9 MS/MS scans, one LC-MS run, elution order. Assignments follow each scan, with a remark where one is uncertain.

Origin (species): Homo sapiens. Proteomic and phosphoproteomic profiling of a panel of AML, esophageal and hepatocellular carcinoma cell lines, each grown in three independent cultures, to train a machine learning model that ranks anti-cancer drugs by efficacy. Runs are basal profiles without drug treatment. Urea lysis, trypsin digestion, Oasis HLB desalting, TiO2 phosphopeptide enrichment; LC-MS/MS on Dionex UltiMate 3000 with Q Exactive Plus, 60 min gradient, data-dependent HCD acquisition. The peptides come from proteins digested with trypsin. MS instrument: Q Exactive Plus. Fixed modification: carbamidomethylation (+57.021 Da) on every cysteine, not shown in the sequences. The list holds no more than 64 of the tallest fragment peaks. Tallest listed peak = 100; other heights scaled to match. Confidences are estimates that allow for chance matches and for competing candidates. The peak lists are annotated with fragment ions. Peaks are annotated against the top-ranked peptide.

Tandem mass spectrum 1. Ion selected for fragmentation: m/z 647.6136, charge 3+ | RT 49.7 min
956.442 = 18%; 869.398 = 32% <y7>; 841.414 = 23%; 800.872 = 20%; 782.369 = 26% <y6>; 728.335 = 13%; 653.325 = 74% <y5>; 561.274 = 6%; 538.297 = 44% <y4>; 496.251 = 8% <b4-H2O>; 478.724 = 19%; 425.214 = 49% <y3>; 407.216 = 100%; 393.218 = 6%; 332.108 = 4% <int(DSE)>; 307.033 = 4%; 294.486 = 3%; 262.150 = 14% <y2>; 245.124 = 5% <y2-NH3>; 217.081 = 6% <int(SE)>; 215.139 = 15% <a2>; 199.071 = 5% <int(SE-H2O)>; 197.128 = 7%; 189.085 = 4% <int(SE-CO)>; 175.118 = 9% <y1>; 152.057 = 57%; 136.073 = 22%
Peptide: ELDRYS[Phospho]LDSEDLYSR
Confidence: 90%
Not ruled out: ELDRY[Phospho]SLDSEDLYSR 5%
The site of the modification is ambiguous.
PTMs: phosphorylation on S6; Molecular formula: C79H122N21O34P; Intensity explained: 50%; Protein: SH3 and multiple ankyrin repeat domains protein 2 (SHANK2, Q9UPX8); Protein's organism: Homo sapiens

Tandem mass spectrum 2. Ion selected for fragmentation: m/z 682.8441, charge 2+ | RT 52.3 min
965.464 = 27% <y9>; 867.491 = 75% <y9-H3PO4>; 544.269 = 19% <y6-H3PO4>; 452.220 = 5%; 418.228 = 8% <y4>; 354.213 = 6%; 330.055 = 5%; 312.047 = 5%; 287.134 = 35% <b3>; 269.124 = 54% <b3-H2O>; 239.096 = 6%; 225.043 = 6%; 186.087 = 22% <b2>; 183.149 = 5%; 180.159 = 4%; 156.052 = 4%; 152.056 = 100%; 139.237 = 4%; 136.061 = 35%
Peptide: ANTIPIIGS[Phospho]PSSK
Confidence: 90%
Not ruled out: nothing close
PTMs: phosphorylation on S9; Molecular formula: C56H98N15O22P; Intensity explained: 56%; Protein: Protein FAM13A (FAM13A, O94988); Protein's organism: Homo sapiens

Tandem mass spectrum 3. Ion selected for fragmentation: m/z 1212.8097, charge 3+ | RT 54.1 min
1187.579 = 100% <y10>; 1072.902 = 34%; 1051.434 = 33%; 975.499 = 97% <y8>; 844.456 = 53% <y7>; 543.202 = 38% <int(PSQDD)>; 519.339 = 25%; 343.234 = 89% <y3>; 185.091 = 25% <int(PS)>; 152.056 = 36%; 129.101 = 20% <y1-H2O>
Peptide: GAPSQDDESGGIEDS[Phospho]PDRGACST[Phospho]PDMPQFEPVK
Confidence: 15%
Not ruled out: GAPSQDDESGGIEDS[Phospho]PDRGACS[Phospho]TPDMPQFEPVK 10%; GAPS[Phospho]QDDESGGIEDS[Phospho]PDRGACSTPDMPQFEPVK 5%; GAPSQDDES[Phospho]GGIEDS[Phospho]PDRGACSTPDMPQFEPVK 5%; other 65%
The site of the modification is ambiguous.

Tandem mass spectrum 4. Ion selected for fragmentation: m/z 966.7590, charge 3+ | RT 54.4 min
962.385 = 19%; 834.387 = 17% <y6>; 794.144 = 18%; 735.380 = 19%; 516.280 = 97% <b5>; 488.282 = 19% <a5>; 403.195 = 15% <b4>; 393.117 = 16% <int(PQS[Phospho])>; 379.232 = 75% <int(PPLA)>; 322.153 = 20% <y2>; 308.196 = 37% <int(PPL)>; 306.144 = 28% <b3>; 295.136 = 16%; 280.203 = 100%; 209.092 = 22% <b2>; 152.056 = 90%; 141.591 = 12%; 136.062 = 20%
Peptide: [Gln->pyro-Glu]-QPPPLAPQS[Phospho]PQGGVMGGSNSNQQQQM[Oxidation]R
Confidence: 25%
Not ruled out: [Gln->pyro-Glu]-QPPPLAPQSPQGGVMGGSNS[Phospho]NQQQQM[Oxidation]R 15%; [Gln->pyro-Glu]-QPPPLAPQSPQGGVMGGS[Phospho]NSNQQQQM[Oxidation]R 15%; other 45%
The site of the modification is ambiguous.

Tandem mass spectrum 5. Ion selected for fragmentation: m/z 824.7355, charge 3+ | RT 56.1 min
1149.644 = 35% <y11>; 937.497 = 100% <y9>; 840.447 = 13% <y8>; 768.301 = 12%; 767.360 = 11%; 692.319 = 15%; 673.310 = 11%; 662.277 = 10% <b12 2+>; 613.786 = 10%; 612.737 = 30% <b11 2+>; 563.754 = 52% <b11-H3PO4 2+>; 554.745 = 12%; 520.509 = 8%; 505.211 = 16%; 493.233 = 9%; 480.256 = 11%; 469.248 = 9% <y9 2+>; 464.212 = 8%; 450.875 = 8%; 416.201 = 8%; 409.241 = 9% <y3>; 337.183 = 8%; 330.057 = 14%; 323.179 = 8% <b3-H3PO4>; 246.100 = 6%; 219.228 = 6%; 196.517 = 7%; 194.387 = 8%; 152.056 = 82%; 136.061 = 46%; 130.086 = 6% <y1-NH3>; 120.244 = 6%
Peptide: S[Phospho]PRPAS[Phospho]PASNVVVLPSGSTVYVK
Confidence: 70%
Not ruled out: S[Phospho]PRPASPAS[Phospho]NVVVLPSGSTVYVK 15%; SPRPAS[Phospho]PAS[Phospho]NVVVLPSGSTVYVK 5%
The site of the modification is ambiguous.
Protein: BRCA2-interacting transcriptional repressor EMSY (EMSY, Q7Z589); Protein's organism: Homo sapiens

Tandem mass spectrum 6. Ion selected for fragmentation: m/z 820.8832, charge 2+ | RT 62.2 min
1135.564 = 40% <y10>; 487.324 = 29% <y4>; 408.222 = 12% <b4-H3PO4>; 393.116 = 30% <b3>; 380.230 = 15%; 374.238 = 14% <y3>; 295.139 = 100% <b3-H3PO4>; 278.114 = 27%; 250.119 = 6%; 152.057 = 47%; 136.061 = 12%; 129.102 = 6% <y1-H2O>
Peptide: S[Phospho]PQISMSDIDLNLK
Confidence: 90%
Not ruled out: nothing close
PTMs: phosphorylation on S1; Molecular formula: C66H114N17O27PS; Intensity explained: 68%; Protein: Neuroblast differentiation-associated protein AHNAK (AHNAK, Q09666); Protein's organism: Homo sapiens

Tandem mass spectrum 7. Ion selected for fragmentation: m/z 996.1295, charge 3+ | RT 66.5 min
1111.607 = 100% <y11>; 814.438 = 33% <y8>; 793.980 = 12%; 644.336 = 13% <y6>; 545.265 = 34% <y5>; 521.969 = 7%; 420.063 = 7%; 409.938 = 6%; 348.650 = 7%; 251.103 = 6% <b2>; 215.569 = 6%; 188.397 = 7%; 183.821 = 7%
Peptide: SYVS[Phospho]EPELATLSGDM[Oxidation]AQPSLGLVGPESR
Confidence: 20%
Not ruled out: SYVSEPELATLS[Phospho]GDM[Oxidation]AQPSLGLVGPESR 15%; SY[Phospho]VSEPELATLSGDM[Oxidation]AQPSLGLVGPESR 10%; SYVSEPELAT[Phospho]LSGDM[Oxidation]AQPSLGLVGPESR 10%; other 45%
The site of the modification is ambiguous.

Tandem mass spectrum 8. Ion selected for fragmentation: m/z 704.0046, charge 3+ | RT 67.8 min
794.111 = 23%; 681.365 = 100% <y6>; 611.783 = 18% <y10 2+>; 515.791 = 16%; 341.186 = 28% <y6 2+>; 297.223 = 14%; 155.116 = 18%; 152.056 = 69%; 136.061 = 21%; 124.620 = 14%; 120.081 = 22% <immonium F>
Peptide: SLPAGDALYLS[Phospho]FNPPQPSR
Confidence: 35%
Not ruled out: SLPAGDALY[Phospho]LSFNPPQPSR 15%; S[Phospho]LPAGDALYLSFNPPQPSR 10%; other 40%
The site of the modification is ambiguous.

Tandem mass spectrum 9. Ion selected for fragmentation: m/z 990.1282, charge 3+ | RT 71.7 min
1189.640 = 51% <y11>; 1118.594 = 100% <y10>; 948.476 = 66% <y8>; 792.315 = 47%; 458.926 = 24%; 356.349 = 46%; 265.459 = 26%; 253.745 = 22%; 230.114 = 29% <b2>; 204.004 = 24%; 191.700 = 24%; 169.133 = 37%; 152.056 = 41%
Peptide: TQLAS[Phospho]WSDPTEETGPVAGILDTETLEK
Confidence: 20%
Not ruled out: TQLASWS[Phospho]DPTEETGPVAGILDTETLEK 20%; TQLASWSDPTEET[Phospho]GPVAGILDTETLEK 10%; TQLASWSDPT[Phospho]EETGPVAGILDTETLEK 10%; other 40%
The site of the modification is ambiguous.